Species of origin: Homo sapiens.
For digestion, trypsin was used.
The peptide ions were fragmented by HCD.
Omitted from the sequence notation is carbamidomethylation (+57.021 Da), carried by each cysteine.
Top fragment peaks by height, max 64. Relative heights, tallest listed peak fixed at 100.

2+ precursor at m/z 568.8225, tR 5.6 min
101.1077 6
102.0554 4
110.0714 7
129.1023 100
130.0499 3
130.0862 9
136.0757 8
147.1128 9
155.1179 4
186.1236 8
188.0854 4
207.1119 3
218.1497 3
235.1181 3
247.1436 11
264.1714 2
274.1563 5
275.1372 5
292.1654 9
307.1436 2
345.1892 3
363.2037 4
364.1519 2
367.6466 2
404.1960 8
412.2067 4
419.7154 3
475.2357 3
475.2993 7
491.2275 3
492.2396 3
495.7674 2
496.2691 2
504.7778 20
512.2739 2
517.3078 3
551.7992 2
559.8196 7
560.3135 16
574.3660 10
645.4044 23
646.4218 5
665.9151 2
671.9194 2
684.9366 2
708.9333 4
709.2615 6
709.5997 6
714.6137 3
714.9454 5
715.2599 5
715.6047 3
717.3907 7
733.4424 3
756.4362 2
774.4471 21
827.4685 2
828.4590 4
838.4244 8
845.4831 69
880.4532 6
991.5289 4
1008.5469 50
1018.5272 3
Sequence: KYAEAVTRAK
Certainty: 99%
Chemical formula: C50H85N15O15
Error: -4.0 ppm
Matched intensity: 73%
Cleavages seen: 8 of 9
Protein: Phosphoglycerate kinase 1 (PGK1, P00558)
Organism: Homo sapiens
Residues the ladder does not order: T7-R8
What each peak is:
101.1077 6 a1
102.0554 4 immonium E
110.0714 7 unknown
129.1023 100 y1-H2O
130.0499 3 unknown
130.0862 9 y1-NH3
136.0757 8 immonium Y
147.1128 9 y1
155.1179 4 unknown
186.1236 8 unknown
188.0854 4 unknown
207.1119 3 unknown
218.1497 3 y2
235.1181 3 unknown
247.1436 11 unknown
264.1714 2 a2
274.1563 5 b2-H2O
275.1372 5 b2-NH3
292.1654 9 b2
307.1436 2 unknown
345.1892 3 b3-H2O
363.2037 4 b3
364.1519 2 int YAE
367.6466 2 unknown
404.1960 8 unknown
412.2067 4 unknown
419.7154 3 unknown
475.2357 3 unknown
475.2993 7 y4
491.2275 3 unknown
492.2396 3 unknown
495.7674 2 b9^2+
496.2691 2 y9-NH3^2+
504.7778 20 y9^2+
512.2739 2 unknown
517.3078 3 unknown
551.7992 2 unknown
559.8196 7 prec-H2O^2+
560.3135 16 prec-NH3^2+
574.3660 10 y5
645.4044 23 y6
646.4218 5 unknown
665.9151 2 unknown
671.9194 2 unknown
684.9366 2 unknown
708.9333 4 unknown
709.2615 6 unknown
709.5997 6 unknown
714.6137 3 unknown
714.9454 5 unknown
715.2599 5 unknown
715.6047 3 unknown
717.3907 7 unknown
733.4424 3 unknown
756.4362 2 y7-H2O
774.4471 21 y7
827.4685 2 y8-H2O
828.4590 4 y8-NH3
838.4244 8 unknown
845.4831 69 y8
880.4532 6 unknown
991.5289 4 y9-NH3
1008.5469 50 y9
1018.5272 3 unknown